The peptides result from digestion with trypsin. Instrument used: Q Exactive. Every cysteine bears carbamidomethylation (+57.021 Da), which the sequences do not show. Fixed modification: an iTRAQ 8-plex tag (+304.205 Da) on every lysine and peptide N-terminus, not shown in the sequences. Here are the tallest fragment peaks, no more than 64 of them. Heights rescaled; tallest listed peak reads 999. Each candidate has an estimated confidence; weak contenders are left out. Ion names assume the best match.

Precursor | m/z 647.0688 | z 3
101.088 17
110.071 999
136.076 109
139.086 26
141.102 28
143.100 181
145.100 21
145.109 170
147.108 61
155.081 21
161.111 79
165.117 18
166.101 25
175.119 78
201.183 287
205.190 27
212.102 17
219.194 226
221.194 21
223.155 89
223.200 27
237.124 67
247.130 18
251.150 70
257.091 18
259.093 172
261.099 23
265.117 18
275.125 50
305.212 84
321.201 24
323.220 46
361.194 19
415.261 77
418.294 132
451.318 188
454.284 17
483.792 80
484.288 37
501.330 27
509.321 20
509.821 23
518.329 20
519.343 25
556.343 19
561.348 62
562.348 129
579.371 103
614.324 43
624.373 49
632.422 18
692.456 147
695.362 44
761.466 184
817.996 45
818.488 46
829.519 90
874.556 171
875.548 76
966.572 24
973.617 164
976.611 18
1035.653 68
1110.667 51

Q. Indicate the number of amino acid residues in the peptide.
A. Length: 11 residues.

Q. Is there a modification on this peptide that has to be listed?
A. None.

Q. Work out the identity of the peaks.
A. imm. H 110.07, internal HI-CO 223.16, internal HH-CO 247.13, internal HI 251.15, internal HH 275.13, whole tag 305.21, y(4)++ 415.26, b(1)+ 418.29, y(1)+ 451.32, y(5)++ 483.79, b(2)-H2O+ 501.33, b(2)+ 519.34, y(2)-NH3+ 562.35, y(2)+ 579.37, b(8)++ 624.37, b(3)+ 632.42, y(3)+ 692.46, b(4)+ 761.47, y(4)+ 829.52, b(5)+ 874.56, y(5)+ 966.57, b(6)+ 973.62, b(7)+ 1110.67

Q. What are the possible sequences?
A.
1) LTIELVHHIQK: firm

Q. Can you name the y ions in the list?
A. y1, y2, y3, y4 and y5.

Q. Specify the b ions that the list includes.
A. b1, b2, b3, b4, b5, b6, b7 and b8.